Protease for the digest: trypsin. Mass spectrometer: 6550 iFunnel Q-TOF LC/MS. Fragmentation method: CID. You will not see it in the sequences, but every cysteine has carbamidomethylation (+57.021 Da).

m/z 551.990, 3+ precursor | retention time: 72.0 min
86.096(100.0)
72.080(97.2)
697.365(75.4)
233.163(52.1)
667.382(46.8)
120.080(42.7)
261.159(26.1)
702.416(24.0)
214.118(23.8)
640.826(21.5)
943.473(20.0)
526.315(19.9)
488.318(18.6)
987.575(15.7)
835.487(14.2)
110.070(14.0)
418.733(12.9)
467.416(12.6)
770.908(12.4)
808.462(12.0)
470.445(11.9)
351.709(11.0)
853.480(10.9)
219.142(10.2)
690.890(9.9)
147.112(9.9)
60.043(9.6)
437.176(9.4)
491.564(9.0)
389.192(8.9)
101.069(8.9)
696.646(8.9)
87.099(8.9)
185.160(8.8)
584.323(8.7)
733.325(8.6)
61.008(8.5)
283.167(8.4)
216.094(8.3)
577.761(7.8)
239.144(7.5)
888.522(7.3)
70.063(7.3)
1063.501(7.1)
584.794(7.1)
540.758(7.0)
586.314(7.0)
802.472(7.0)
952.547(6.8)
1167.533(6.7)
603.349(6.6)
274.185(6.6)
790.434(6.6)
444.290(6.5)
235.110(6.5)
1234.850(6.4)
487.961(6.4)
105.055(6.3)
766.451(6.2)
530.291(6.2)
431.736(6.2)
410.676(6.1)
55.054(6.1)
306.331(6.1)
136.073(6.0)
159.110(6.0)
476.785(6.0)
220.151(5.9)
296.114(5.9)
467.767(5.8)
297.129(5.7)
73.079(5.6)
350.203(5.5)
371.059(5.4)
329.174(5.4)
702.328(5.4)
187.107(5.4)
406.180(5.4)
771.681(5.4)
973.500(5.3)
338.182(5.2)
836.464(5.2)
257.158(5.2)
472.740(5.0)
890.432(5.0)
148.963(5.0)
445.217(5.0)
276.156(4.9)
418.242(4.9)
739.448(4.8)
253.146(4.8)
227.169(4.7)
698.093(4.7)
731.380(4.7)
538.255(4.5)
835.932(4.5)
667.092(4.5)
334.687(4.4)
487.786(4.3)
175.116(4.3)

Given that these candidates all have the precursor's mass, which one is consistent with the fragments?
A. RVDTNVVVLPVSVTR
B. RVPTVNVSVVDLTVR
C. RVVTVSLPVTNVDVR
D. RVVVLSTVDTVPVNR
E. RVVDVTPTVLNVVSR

RVPTVNVSVVDLTVR, labeled B.

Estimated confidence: 98%
What each peak is: S immonium = 60.043, P immonium = 70.063, V immonium = 72.080, L/I immonium = 86.096, L/I immonium iso1 = 87.099, b2-NH3++ = 120.080, y1 = 175.116, int. VS = 187.107, int. VN = 214.118, b2-NH3 = 239.144, y2-NH3 = 257.158, y2 = 274.185, y6++ = 351.709, b8-H2O++ = 418.242, b8-NH3++ = 418.733, b9-H2O++ = 467.767, b9++ = 476.785, y4 = 488.318, b10++ = 526.315, y5-NH3 = 586.314, y5 = 603.349, b6 = 667.382, b13++ = 690.890, y6 = 702.416, b7 = 766.451, b8-H2O = 835.487, b8-NH3 = 836.464, b8 = 853.480, y8 = 888.522, b9 = 952.547, y9 = 987.575